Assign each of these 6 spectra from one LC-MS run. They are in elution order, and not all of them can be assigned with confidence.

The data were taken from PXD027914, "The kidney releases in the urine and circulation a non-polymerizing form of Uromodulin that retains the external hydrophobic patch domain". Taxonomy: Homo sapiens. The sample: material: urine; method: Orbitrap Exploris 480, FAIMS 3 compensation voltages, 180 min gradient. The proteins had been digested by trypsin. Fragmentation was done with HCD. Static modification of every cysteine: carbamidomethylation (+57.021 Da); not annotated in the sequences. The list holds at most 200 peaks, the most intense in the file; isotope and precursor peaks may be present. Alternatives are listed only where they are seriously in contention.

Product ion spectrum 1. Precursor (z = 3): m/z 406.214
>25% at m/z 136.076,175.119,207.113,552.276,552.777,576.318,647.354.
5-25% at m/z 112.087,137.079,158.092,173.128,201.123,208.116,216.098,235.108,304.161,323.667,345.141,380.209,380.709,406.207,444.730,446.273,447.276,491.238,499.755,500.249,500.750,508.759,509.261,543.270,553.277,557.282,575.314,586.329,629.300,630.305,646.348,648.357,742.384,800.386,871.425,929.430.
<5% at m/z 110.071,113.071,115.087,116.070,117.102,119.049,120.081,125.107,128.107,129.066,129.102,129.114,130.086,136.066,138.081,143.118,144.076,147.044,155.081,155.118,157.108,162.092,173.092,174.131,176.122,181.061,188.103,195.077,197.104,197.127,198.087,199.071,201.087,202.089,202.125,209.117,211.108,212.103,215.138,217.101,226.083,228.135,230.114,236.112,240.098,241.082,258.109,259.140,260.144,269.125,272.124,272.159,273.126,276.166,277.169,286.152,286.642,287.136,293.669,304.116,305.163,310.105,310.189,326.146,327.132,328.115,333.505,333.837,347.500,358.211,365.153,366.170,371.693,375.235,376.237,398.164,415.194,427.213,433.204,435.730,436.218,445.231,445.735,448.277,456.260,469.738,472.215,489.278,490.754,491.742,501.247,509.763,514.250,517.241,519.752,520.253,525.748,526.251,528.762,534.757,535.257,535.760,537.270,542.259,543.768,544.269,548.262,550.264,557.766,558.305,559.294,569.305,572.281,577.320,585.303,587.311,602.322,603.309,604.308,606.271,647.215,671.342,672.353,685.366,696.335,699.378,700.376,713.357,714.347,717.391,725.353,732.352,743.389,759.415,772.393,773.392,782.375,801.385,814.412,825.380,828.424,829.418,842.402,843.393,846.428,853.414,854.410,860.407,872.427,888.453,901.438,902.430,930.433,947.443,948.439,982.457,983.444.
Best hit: LSQELGREER
Match probability: 99%
What each peak is:
ion	m/z
Imm-R-NH3	112.087
Imm-R	129.114
y1-H2O	157.108
y1-NH3	158.092
a2	173.128
a2 iso1	174.131
y1	175.119
y1 iso1	176.122
internal SQ-CO	188.103
internal SQ-H2O	198.087
b2	201.123
b2 iso1	202.125
internal SQ	216.098
internal SQ iso1	217.101
internal QE-CO	230.114
internal QE-H2O	240.098
internal QE	258.109
y2-H2O	286.152
y4-NH3 2+	286.642
y2-NH3	287.136
y2	304.161
y2 iso1	305.163
y5 2+	323.667
internal SQE-H2O	327.132
internal SQE	345.141
y6-NH3 2+	371.693
y6 2+	380.209
y6 2+ iso1	380.709
y3-H2O	415.194
y3	433.204
y7-NH3 2+	436.218
y7 2+	444.730
y7 2+ iso1	445.231
y7 2+ iso2	445.735
internal ELGR	456.260
internal GREE	472.215
y8-H2O 2+	499.755
y8-NH3 2+	500.249
y8-NH3 2+ iso1	500.750
y8-NH3 2+ iso2	501.247
y8 2+	508.759
y8 2+ iso1	509.261
y8 2+ iso2	509.763
y9-H2O 2+	543.270
y9-H2O 2+ iso1	543.768
y9-H2O 2+ iso2	544.269
y9 2+	552.276
y9 2+ iso1	552.777
y9 2+ iso2	553.277
y4-NH3	572.281
y5-NH3	629.300
y5-NH3 iso1	630.305
y6-NH3	742.384
y6-NH3 iso1	743.389
y6	759.415
y7-NH3	871.425
y7-NH3 iso1	872.427
y7	888.453
Likely interfering peptide: YAEAVTR (2+, m/z 405.21): b2 235.108, y2 276.166, y3 375.235, y4 446.273, y5 575.314, y6 646.348

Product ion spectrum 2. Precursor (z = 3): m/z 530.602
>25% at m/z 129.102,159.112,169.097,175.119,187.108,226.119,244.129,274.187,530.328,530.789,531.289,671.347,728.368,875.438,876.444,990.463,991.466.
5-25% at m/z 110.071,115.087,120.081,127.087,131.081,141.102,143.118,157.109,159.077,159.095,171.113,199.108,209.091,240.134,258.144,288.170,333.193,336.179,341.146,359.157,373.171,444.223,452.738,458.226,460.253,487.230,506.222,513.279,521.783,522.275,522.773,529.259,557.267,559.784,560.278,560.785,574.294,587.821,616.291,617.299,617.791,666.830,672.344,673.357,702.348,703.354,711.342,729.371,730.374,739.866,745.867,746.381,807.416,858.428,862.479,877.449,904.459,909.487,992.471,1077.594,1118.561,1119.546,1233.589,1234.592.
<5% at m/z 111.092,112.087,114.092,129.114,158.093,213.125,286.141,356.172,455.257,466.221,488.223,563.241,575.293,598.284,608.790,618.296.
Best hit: VSAVDKDFGPNGEVR
Match probability: 99%
What each peak is:
ion	m/z
Imm-R-NH3	112.087
Imm-F	120.081
Imm-R	129.114
internal SA-CO	131.081
internal AV-CO	143.118
y1-H2O	157.109
y1-NH3	158.093
internal SA	159.077
a2	159.112
b2-H2O	169.097
internal AV	171.113
y1	175.119
b2	187.108
b3-H2O	240.134
internal DK	244.129
b3	258.144
y2	274.187
internal AVD	286.141
y6 2+	336.179
y7-NH3 2+	356.172
internal DKD	359.157
internal SAVD	373.171
internal VDKD	458.226
y4	460.253
internal DKDF	506.222
y5-NH3	557.267
y10 2+	559.784
y5	574.294
y5 iso1	575.293
y11 2+	617.299
y12 2+	666.830
y6	671.347
y6 iso1	672.344
y13 2+	702.348
y7-NH3	711.342
y7	728.368
y7 iso1	729.371
y7 iso2	730.374
y14 2+	745.867
y8	875.438
y8 iso1	876.444
y8 iso2	877.449
y9	990.463
y9 iso1	991.466
y9 iso2	992.471
y10	1118.561
y11	1233.589
y11 iso1	1234.592

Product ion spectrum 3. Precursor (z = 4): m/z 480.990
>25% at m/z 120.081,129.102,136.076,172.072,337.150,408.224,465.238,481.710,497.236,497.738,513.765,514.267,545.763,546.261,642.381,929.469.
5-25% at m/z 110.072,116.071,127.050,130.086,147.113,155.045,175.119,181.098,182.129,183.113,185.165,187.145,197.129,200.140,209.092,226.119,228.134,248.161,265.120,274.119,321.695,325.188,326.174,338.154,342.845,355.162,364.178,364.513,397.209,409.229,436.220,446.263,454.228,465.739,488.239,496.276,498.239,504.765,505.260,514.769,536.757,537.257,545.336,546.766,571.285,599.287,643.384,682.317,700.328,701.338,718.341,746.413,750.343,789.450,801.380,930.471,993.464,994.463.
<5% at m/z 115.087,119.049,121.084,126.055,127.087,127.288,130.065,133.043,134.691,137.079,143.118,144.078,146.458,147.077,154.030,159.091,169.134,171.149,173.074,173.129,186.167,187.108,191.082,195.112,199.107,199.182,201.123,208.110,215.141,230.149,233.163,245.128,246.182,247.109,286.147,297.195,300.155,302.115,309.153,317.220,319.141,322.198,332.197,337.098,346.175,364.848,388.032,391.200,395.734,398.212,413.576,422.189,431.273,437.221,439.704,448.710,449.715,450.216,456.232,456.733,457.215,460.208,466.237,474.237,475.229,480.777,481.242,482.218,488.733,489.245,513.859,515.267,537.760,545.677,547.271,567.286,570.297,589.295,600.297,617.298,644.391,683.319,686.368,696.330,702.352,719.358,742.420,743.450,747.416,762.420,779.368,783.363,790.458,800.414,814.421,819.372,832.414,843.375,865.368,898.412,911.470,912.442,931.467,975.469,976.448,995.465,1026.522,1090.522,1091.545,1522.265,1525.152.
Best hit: EPQVYTLPPSREEM(ox)TK
Match probability: 99%
What each peak is:
ion	m/z
y2-NH3 2+	116.071
y1-H2O	129.102
y1-NH3	130.086
Imm-Y	136.076
Imm-Y iso1	137.079
y1	147.113
a2	199.107
b2-H2O	209.092
y2-H2O	230.149
y2	248.161
internal PQV	325.188
b3-H2O	337.150
b3-H2O iso1	338.154
b3	355.162
y9 3+	364.178
y9 3+ iso1	364.513
y9 3+ iso2	364.848
internal QVY	391.200
b4-H2O	436.220
b4-H2O iso1	437.221
y7-H2O 2+	439.704
y7 2+	448.710
b4	454.228
y8-CH4SO 2+	465.238
y8-CH4SO 2+ iso1	465.739
y8-CH4SO 2+ iso2	466.237
y8-H2O 2+	488.239
y8 2+	497.236
y8 2+ iso1	497.738
y8 2+ iso2	498.239
y9-CH4SO 2+	513.765
y9-CH4SO 2+ iso1	514.267
y9-CH4SO 2+ iso2	514.769
y9-CH4SO 2+ iso3	515.267
y9-H2O 2+	536.757
y9-NH3 2+	537.257
y9-NH3 2+ iso1	537.760
y9 2+	545.763
y9 2+ iso1	546.261
y9 2+ iso2	546.766
y9 2+ iso3	547.271
internal PPSRE	567.286
a5	589.295
b5-H2O	599.287
b5	617.298
internal PPSREE	696.330
b6-H2O	700.328
b6-H2O iso1	701.338
b6	718.341
y7-CH4SO	832.414
y8-CH4SO	929.469
y8-CH4SO iso1	930.471
y8-CH4SO iso2	931.467
y8-H2O	975.469
y8-NH3	976.448
y8	993.464
y8 iso1	994.463
y8 iso2	995.465
y9-CH4SO	1026.522
y9	1090.522

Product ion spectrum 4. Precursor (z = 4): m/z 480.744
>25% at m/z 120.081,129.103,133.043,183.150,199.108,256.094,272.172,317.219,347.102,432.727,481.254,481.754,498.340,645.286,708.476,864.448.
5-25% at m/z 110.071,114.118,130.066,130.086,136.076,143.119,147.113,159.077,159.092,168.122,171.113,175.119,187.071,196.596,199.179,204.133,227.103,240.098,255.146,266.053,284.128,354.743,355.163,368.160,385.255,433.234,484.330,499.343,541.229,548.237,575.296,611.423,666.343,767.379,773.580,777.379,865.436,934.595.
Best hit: GECVPGEQEPEPILIPR
Match probability: 99%
What each peak is:
ion	m/z
Imm-C(cam)	133.043
a2	159.077
y1	175.119
b2	187.071
y2-NH3	255.146
y2	272.172
b3	347.102
y6 2+	354.743
internal QEP	355.163
y3	385.255
y4	498.340
y4 iso1	499.343
internal PGEQE	541.229
y5	611.423
y6	708.476

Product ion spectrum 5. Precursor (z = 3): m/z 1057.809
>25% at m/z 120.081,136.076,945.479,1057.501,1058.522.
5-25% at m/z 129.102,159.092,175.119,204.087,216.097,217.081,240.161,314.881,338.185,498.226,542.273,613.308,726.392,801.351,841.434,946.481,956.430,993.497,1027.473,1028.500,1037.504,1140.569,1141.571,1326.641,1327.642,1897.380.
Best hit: GSLVKDSQYEMDSEFEGELADDLAGFYR
Match probability: 90%
What each peak is:
ion	m/z
Imm-F	120.081
Imm-Y	136.076
y1	175.119
internal SQ	216.097
internal SE	217.081
y2	338.185
y4	542.273
y5	613.308
y6	726.392
y7	841.434
y8	956.430
y9	1027.473
y10	1140.569
y10 iso1	1141.571
y12	1326.641
y12 iso1	1327.642

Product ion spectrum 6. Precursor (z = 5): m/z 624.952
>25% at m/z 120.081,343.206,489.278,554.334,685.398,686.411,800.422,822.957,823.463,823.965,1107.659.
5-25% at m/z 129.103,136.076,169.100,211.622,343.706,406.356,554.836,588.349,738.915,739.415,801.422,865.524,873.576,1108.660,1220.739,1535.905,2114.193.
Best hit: IGLVRPGTALELLEAQAATGFIVDPVSNLR
Match probability: 60%
What each peak is:
ion	m/z
Imm-F	120.081
y6 2+	343.206
y6 2+ iso1	343.706
y4	489.278
b11 2+	554.334
b11 2+ iso1	554.836
y5	588.349
y6	685.398
y7	800.422
y7 iso1	801.422
b16-NH3 2+	822.957
b16-NH3 2+ iso1	823.463
b16-NH3 2+ iso2	823.965
b9	865.524
b11	1107.659
b11 iso1	1108.660
b12	1220.739